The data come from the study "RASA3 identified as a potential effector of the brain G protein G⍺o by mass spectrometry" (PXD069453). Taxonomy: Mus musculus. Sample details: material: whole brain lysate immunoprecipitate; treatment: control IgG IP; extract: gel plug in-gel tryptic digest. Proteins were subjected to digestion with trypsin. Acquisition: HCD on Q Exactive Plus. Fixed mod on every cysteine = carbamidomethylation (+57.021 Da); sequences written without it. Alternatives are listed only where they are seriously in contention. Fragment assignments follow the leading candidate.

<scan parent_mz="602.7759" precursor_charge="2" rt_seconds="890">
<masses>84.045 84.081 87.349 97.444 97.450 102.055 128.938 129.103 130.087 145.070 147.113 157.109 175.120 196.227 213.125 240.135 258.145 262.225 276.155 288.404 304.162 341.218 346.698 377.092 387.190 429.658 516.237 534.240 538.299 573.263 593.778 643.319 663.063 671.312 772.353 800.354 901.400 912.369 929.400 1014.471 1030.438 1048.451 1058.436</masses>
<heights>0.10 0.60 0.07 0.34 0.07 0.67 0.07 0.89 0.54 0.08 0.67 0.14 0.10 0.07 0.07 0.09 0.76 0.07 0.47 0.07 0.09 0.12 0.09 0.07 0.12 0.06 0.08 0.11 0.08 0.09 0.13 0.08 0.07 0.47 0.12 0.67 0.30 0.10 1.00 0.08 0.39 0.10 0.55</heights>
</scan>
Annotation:
  147.113 y1 +K
  276.155 y2 +E
  534.240 y4 +EE
  1048.451 y10
  671.312 b7
  800.354 b8 +E
  929.400 b9 +E
  1058.436 b10 +E
  129.103 y1-H2O
  130.087 y1-NH3
  258.145 y2-H2O
  387.190 y3-H2O
  516.237 y4-H2O
  1030.438 y10-H2O
  912.369 b9-NH3
  643.319 a7
  901.400 a9
  593.778 precursor-H2O 2+
  84.045 immonium E-H2O
  84.081 immonium K-NH3
  102.055 immonium E
Potential peptides:
  RPSSGGEEEEK (prob. 99%)
Molecular formula: C47H77N15O22; Error: +0.4 ppm; Explained intensity: 81%; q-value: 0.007; From protein: Cell cycle and apoptosis regulator protein 2 (Ccar2, Q8VDP4); Residues: 623-633; Organism: Mus musculus; Residues the ladder does not order: P2-E7